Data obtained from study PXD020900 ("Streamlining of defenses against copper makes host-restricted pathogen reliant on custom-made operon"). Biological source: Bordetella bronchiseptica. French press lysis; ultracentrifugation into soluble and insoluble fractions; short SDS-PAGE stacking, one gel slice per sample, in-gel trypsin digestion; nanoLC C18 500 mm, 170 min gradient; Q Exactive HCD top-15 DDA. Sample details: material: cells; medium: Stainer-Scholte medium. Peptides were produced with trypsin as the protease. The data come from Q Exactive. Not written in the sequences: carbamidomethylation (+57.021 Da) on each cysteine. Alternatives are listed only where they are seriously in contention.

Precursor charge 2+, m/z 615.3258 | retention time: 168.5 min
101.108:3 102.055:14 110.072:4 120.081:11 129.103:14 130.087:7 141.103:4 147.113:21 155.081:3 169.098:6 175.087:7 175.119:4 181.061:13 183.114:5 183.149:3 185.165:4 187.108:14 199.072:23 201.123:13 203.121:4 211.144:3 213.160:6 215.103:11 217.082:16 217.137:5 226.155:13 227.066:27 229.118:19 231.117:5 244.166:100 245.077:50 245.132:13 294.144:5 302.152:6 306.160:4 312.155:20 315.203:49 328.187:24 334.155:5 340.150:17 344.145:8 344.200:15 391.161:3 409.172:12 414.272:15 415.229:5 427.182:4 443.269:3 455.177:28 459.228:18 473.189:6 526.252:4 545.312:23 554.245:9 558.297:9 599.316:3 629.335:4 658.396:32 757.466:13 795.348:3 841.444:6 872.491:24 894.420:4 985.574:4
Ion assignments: 147.113 [y1 +K], 244.166 [y2 +P], 315.203 [y3 +A], 414.272 [y4 +V], 545.312 [y5 +M], 658.396 [y6 +I], 757.466 [y7 +V], 872.491 [y8 +D], 985.574 [y9 +I], 245.077 [b2 +ED], 473.189 [b4 +ID], 129.103 [y1-H2O], 130.087 [y1-NH3], 226.155 [y2-H2O], 227.066 [b2-H2O], 340.150 [b3-H2O], 455.177 [b4-H2O], 554.245 [b5-H2O], 102.055 [a1], 217.082 [a2], 141.103 [int. AP-CO], 169.098 [int. AP], 185.165 [int. VI-CO], 187.108 [int. DV-CO], 201.123 [int. DI-CO], 203.121 [int. MV-CO], 213.160 [int. VI], 215.103 [int. DV], 217.137 [int. IM-CO], 229.118 [int. DI], 231.117 [int. MV], 245.132 [int. IM], 302.152 [int. MVA], 328.187 [int. IDV], 344.145 [int. DID], 344.200 [int. VIM], 443.269 [int. VIMV], 459.228 [int. DVIM], 101.108 [imm K]
First choice: EDIDVIMVAPK (confidence 99%)
Modifications: none
Formula: C54H92N12O18S
Source protein: Ketol-acid reductoisomerase (NADP(+)) (ilvC, Q7WCP6)
Order not fixed by the main ion series: E1-D2